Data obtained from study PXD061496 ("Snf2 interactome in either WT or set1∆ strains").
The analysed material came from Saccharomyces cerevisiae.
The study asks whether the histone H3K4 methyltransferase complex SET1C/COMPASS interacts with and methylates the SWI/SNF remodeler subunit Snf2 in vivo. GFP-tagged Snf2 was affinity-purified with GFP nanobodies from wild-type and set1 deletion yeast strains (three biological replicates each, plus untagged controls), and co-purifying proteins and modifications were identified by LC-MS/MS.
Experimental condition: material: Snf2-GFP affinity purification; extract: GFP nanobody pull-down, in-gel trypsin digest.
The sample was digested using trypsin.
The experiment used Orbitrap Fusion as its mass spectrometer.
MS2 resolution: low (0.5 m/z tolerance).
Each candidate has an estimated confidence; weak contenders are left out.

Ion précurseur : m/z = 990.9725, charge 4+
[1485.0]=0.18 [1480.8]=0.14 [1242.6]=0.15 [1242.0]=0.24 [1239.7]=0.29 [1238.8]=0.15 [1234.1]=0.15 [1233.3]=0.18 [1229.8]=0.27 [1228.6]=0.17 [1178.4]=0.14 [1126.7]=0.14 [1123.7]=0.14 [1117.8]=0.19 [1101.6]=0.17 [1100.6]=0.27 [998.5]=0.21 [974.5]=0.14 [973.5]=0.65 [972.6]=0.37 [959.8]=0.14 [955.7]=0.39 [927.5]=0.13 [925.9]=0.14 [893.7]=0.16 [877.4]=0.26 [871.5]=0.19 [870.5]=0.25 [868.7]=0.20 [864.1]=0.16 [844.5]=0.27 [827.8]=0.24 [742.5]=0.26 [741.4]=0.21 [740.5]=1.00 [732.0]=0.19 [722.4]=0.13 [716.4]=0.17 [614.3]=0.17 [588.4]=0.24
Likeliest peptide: FQALQQQQQQQQNQQQQN[Deamidated]QQPQQQQQQQQNPK
Estimated probability: 0.25
Alternative assignments: FQALQQQQQQQQNQQQQNQQPQ[Deamidated]QQQQQQQNPK [0.10]; FQALQQQQQQQQNQQQQNQQPQQ[Deamidated]QQQQQQNPK [0.10]; FQALQQQQQQQQNQQQQNQ[Deamidated]QPQQQQQQQQNPK [0.10]
Explained peaks under the best match: b5 (588.4); y5 (614.3); b6 (716.4); y12^2+ (740.5); y6 (742.5); b7 (844.5); y14^2+ (868.7); y7 (870.5); b8 (972.6); y8 (998.5); b9 (1100.6); b9 iso1 (1101.6); y9 (1126.7); b10 (1228.6); b20^2+ (1242.0)